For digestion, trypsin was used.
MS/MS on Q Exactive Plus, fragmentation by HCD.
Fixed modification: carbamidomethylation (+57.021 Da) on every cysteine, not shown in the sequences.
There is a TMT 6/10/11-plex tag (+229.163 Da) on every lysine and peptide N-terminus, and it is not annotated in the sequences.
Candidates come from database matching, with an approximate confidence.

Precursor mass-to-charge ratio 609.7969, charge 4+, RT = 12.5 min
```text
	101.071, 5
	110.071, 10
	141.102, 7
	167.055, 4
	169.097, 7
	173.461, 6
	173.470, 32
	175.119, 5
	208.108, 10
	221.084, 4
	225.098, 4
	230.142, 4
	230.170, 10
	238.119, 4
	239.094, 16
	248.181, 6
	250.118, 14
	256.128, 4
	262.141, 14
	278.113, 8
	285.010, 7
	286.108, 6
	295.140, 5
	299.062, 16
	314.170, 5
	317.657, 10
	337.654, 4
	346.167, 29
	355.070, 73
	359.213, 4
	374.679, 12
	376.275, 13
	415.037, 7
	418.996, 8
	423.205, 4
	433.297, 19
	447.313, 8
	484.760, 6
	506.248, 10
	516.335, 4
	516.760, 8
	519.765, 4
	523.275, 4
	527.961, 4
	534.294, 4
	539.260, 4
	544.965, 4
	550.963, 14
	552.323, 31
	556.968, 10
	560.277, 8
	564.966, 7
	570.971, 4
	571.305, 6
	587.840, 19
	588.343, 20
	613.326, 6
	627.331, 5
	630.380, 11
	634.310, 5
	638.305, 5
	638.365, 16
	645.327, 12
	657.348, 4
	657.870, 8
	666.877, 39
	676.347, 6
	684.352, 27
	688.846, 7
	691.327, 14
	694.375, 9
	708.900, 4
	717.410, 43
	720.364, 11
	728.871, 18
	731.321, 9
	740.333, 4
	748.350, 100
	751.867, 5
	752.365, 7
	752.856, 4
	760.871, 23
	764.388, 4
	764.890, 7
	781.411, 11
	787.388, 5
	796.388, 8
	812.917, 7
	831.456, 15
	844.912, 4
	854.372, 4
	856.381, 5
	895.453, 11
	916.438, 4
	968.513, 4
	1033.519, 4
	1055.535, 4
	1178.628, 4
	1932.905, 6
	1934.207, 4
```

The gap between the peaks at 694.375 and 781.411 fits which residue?
The step is 87.036; serine (S) has residue mass 87.032 and matches it.

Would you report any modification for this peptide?
Yes, it has oxidation on M2 and oxidation on M19.

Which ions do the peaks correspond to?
{"376.275": "y1", "433.297": "y2", "694.375": "y5", "781.411": "y6", "895.453": "y7", "516.760": "y8^2+", "560.277": "y9^2+", "645.327": "y11^2+", "688.846": "y12^2+", "760.871": "y14^2+", "796.388": "y15^2+", "844.912": "y16^2+", "359.213": "b1", "506.248": "b2", "634.310": "b3", "691.327": "b4", "748.350": "b5", "916.438": "b7", "516.335": "y3-CH4SO", "630.380": "y5-CH4SO", "717.410": "y6-CH4SO", "764.388": "y6-NH3", "831.456": "y7-CH4SO", "968.513": "y8-CH4SO", "484.760": "y8-CH4SO^2+", "613.326": "y11-CH4SO^2+", "728.871": "y14-CH4SO^2+", "751.867": "y14-H2O^2+", "752.365": "y14-NH3^2+", "787.388": "y15-H2O^2+", "812.917": "y16-CH4SO^2+", "627.331": "b4-CH4SO", "684.352": "b5-CH4SO", "731.321": "b5-NH3", "238.119": "internal PAS-H2O", "256.128": "internal PAS", "101.071": "Q immonium", "110.071": "H immonium", "230.170": "intact tag"}

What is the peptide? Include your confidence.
{"EM[Oxidation]QGGPASGSGLSHNSGGM[Oxidation]GK": "confident"}

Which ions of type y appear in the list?
y1, y2, y5, y6, y7, y8, y9, y11, y12, y14, y15 and y16.

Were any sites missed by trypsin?
No, none.

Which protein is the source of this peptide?
Ras-like protein (CTHT_0039070, G0S3W0, Chaetomium thermophilum), residues 175 to 195.

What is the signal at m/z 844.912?
The peak at m/z 844.912 is assigned to y16^2+, which represents the last 16 residues (PASGSGLSHNSGGMGK), charge 2+.